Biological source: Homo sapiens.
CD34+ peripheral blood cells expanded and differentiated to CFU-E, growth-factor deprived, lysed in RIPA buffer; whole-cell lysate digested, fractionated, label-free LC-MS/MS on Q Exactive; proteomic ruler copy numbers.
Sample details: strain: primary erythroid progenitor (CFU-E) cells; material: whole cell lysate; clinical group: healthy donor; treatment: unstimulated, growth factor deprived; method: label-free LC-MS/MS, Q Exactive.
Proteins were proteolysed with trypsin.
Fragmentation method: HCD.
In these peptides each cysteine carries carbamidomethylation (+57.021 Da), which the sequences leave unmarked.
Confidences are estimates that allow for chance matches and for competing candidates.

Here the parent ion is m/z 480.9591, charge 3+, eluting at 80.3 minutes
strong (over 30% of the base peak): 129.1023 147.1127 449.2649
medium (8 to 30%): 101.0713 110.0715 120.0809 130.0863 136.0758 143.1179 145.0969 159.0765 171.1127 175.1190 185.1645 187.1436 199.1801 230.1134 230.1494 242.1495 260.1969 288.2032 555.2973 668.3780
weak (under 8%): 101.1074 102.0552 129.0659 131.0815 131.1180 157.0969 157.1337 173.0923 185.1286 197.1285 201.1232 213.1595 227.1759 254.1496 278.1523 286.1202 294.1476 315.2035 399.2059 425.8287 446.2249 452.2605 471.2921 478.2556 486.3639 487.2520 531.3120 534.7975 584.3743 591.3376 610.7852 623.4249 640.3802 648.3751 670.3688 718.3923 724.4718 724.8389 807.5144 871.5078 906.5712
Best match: KTAGLVM[Oxidation]THLILK
Confidence: 99%
Molecular formula: C65H117N17O17S
Precursor mass error: +1.4 ppm
Matched intensity: 43%
Fragment assignments: 101.1074 is a1, 110.0715 is immonium H, 129.1023 is y1-H2O, 130.0863 is y1-NH3, 147.1127 is y1, 187.1436 is y3++, 230.1134 is TAG internal, 230.1494 is b2, 242.1495 is AGL internal, 260.1969 is y2, 471.2921 is b5, 478.2556 is b9++, 486.3639 is y4, 534.7975 is b10++, 591.3376 is b11++, 623.4249 is y5, 648.3751 is y12-NH3++, 724.4718 is y6, 871.5078 is y7, 906.5712 is y8-CH4SO